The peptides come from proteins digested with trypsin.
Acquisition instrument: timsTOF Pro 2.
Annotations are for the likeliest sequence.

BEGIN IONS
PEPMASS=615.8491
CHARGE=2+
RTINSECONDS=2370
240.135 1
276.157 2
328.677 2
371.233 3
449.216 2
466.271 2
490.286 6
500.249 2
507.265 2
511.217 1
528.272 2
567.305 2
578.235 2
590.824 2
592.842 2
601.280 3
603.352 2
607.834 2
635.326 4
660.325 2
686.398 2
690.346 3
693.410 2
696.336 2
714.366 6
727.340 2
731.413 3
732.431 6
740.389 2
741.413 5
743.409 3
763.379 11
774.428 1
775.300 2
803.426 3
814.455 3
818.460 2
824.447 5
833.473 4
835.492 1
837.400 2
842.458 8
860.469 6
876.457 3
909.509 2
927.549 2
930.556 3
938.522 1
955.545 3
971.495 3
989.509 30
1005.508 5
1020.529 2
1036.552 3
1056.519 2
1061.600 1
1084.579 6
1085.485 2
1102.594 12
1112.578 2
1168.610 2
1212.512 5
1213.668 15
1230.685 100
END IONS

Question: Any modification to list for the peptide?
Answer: No reportable modification.

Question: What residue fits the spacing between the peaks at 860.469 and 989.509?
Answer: Taking the difference yields 129.040, in agreement with glutamate (E), residue mass 129.043.

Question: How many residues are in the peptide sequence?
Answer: Peptide length = 10 residues.

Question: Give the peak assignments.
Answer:
| m/z | ion |
|---|---|
| 276.157 | y2 +EK |
| 490.286 | y4 +TL |
| 860.469 | y7 +EQL |
| 989.509 | y8 +E |
| 1102.594 | y9 +I |
| 371.233 | b3 +KIE |
| 741.413 | b6 +EQL |
| 842.458 | b7 +T |
| 955.545 | b8 +L |
| 1084.579 | b9 +E |
| 971.495 | y8-H2O |
| 824.447 | b7-H2O |
| 938.522 | b8-NH3 |
| 927.549 | a8 |
| 1230.685 | prec |

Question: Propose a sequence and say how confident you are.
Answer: KIEEQLTLEK
Confidence: confident
Other possibilities: none in contention

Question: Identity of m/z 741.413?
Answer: The ion b6 gives the peak at m/z 741.413; it corresponds to the first 6 residues (KIEEQL), charge 1+.

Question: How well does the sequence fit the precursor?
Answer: Against the calculated m/z of 615.8506, the error is -2.5 ppm.